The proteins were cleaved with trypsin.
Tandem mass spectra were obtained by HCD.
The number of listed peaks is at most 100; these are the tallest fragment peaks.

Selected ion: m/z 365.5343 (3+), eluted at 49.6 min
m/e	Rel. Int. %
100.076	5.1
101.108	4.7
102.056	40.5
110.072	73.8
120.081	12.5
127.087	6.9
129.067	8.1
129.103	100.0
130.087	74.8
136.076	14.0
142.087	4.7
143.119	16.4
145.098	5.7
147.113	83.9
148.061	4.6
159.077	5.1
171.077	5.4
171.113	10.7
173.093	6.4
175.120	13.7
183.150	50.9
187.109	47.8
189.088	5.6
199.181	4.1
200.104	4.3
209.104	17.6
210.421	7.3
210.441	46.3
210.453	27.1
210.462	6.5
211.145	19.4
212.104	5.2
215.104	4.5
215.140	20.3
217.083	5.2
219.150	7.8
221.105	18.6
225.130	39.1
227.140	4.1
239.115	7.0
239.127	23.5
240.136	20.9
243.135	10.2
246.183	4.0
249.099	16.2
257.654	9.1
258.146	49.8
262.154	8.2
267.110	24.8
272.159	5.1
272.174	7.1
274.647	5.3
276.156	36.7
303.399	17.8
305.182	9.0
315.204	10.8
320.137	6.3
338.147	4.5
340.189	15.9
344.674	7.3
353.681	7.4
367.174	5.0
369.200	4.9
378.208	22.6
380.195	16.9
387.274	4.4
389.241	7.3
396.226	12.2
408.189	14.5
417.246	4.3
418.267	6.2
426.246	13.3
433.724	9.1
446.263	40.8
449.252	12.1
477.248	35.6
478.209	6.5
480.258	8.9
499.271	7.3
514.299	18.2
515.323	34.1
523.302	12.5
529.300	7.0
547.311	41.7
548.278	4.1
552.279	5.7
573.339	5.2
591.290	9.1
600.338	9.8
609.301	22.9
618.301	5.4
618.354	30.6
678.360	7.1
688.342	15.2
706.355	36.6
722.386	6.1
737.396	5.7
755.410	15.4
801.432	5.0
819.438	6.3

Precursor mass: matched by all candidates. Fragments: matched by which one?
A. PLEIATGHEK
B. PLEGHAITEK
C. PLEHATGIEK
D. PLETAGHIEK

Chosen: C (PLEHATGIEK). Matched b and y ions: 8 for A, 8 for B, 17 for C and 11 for D.

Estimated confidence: 99%
Labelled peaks:
147.113: y1+
276.156: y2+
389.241: y3+
446.263: y4+
547.311: y5+
618.354: y6+
755.410: y7+
378.208: y7++
499.271: y9++
211.145: b2+
340.189: b3+
477.248: b4+
239.127: b4++
274.647: b5++
706.355: b7+
353.681: b7++
819.438: b8+
129.103: y1-H2O+
130.087: y1-NH3+
258.146: y2-H2O+
529.300: y5-H2O+
600.338: y6-H2O+
737.396: y7-H2O+
369.200: y7-H2O++
433.724: y8-H2O++
688.342: b7-H2O+
344.674: b7-H2O++
801.432: b8-H2O+
183.150: a2+
449.252: a4+
678.360: a7+
143.119: int GI-CO
145.098: int AT-CO
159.077: int TG
171.113: int GI
173.093: int AT
209.104: int HA
215.140: int LE-CO
239.115: int EH-CO
243.135: int LE
249.099: int EH-H2O
267.110: int EH
272.159: int TGI
320.137: int EHA-H2O
338.147: int EHA
367.174: int HATG
380.195: int LEH
101.108: imm. K
102.056: imm. E
110.072: imm. H